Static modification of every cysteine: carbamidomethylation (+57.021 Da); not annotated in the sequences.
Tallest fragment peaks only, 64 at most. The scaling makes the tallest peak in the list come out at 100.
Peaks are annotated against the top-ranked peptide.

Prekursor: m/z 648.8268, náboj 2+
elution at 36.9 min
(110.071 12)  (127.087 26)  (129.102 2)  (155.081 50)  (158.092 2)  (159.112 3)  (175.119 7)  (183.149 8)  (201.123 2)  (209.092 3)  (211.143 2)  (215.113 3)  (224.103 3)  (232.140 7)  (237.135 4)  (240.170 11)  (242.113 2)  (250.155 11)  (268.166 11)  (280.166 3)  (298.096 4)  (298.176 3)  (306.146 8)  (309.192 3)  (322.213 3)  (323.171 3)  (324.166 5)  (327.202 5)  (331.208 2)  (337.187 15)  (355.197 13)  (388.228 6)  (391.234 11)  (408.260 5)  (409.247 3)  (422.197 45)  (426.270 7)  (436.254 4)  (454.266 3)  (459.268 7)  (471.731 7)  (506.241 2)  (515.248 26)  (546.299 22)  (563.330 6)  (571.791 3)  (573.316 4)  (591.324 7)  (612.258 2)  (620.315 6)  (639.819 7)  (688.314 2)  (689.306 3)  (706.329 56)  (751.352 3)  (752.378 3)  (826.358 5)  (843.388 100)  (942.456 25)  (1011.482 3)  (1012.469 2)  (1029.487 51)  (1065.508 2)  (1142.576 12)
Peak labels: y8 843.39; y7 706.33; y10 1029.49; b2 155.08; y8²⁺ 422.20; a2 127.09; y10²⁺ 515.25; y9 942.46; y6 546.30; b4-H2O 337.19; b4 355.20; y11 1142.58; H immonium 110.07; b3 268.17; b3-H2O 250.16; a3 240.17; internal PI-CO 183.15; b6 591.32; y5 459.27; a5 426.27; y2 232.14; y1 175.12; precursor-H2O²⁺ 639.82; y9²⁺ 471.73; a6 563.33; y12²⁺ 620.32; y4 388.23; internal SVH 324.17; a4 327.20; y8-NH3 826.36; b5-H2O 436.25; b6-H2O 573.32; internal HC 298.10; internal VH 237.14; y11²⁺ 571.79; b5 454.27; internal PIS 298.18; internal PIS-H2O 280.17; b7 751.35; y2-NH3 215.11; y7-NH3 689.31; y10-H2O 1011.48; y1-NH3 158.09; b11 1065.51; internal PI 211.14; y10-NH3 1012.47; y3 331.21; internal IS 201.12; y7-H2O 688.31; y10-H2O²⁺ 506.24
Candidate sequences:
- GPISVHCSAGVGR (confidence 99%)
Mods: only the fixed ones
Chemical formula: C53H89N19O17S
Theoretical neutral mass: 1295.6405 Da
Observed mass: 1295.639 Da

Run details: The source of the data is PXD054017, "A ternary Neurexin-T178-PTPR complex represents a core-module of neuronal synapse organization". The study covers Mus musculus and Rattus norvegicus. Proteins were cut into peptides with trypsin.